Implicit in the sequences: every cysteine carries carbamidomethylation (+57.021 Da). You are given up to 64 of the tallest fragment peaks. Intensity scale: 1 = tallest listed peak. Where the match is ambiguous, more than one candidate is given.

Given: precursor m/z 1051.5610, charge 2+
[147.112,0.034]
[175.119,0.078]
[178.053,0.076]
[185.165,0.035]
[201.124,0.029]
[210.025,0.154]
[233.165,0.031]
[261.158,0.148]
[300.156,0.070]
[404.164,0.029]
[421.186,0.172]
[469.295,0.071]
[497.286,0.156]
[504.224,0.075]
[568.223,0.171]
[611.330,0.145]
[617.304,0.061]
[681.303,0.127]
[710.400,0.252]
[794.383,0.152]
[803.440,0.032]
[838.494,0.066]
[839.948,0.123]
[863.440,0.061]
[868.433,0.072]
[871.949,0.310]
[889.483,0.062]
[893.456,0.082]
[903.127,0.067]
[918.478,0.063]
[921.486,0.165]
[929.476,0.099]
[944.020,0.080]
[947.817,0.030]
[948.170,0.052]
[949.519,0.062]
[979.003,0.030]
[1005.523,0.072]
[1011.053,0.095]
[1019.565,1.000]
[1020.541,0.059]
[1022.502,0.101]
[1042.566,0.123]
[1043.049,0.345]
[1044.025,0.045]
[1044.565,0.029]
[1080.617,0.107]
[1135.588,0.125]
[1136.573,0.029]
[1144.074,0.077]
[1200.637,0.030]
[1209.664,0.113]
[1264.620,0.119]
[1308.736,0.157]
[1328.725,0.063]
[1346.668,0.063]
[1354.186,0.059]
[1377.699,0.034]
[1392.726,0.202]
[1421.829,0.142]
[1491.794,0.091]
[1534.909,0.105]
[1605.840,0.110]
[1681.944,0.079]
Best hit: FLVHNVKELEVLLM[Oxidation]CNK (prob. 99%)
Molecular formula: C94H156N24O26S2; Precursor error: +0.5 ppm; Bond coverage: 15 of 16; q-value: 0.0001; Species: Homo sapiens; Residues whose order the peaks leave open: F1-L2
Annotation: y1 at 147.112, a2 at 233.165, b2 at 261.158, y3-NH3 at 404.164, y3 at 421.186, a4 at 469.295, b4 at 497.286, y4-CH4SO at 504.224, y4 at 568.223, b5 at 611.330, y5-CH4SO at 617.304, y5 at 681.303, b6 at 710.400, y6 at 794.383, b7 at 838.494, y14-CH4SO++ at 839.948, y14-NH3++ at 863.440, y14++ at 871.949, y7 at 893.456, b15++ at 921.486, b8-H2O at 949.519, precursor-CH4SO++ at 1019.565, y8 at 1022.502, precursor-H2O++ at 1042.566, precursor-NH3++ at 1043.049, b9 at 1080.617, y9 at 1135.588, y10-CH4SO at 1200.637, b10 at 1209.664, y10 at 1264.620, b11 at 1308.736, y11-CH4SO at 1328.725, y11 at 1392.726, b12 at 1421.829, y12 at 1491.794, b13 at 1534.909, y13 at 1605.840, b14 at 1681.944

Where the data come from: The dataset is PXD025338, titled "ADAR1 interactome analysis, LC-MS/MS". The sample was obtained from Homo sapiens. Sample conditions: strain: HEK-293T; material: cells. The protease used was trypsin. These are HCD spectra acquired on Q Exactive.